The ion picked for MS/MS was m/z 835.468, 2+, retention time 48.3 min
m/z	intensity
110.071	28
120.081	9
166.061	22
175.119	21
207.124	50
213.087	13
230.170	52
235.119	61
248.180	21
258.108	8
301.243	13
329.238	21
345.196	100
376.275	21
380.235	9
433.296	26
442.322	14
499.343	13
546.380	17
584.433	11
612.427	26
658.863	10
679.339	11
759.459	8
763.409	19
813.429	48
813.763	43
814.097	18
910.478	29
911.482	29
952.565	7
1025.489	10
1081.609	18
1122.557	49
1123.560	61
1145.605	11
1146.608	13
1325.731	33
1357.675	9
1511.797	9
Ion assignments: 376.275 -> y1; 433.296 -> y2; 546.380 -> y3; 1325.731 -> y10; 345.196 -> b1; 759.459 -> y5-17; 380.235 -> y5-17(2+); 230.170 -> cleaved tag
What it could be:
  [+229.1629]-N[+0.9840]SEGLYMVLGK[+229.1629] (confident, 99%)
Mods: a TMT 6/10/11-plex tag on the N-terminus, deamidation on N1 and a TMT 6/10/11-plex tag on K11 | Elemental formula: C69[13C]8H126N14[15N]2O22S | Backbone bonds with an ion: 4 of 10 | Source protein: DNA-directed RNA polymerase subunit beta' (rpoC, A0A6P1ZI03) | Position in protein: 962-972 | Neutral mass: 1668.921 Da | Order not fixed by the main ion series: S2-V8

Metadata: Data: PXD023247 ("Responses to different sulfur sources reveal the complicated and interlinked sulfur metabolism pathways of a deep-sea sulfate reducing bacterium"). The sample was sourced from Oceanidesulfovibrio marinus. Experimental condition: run type: fraction series; strain: CS1; material: cells. Proteolysis: trypsin. MS2 spectra: HCD, acquired on Q Exactive Plus.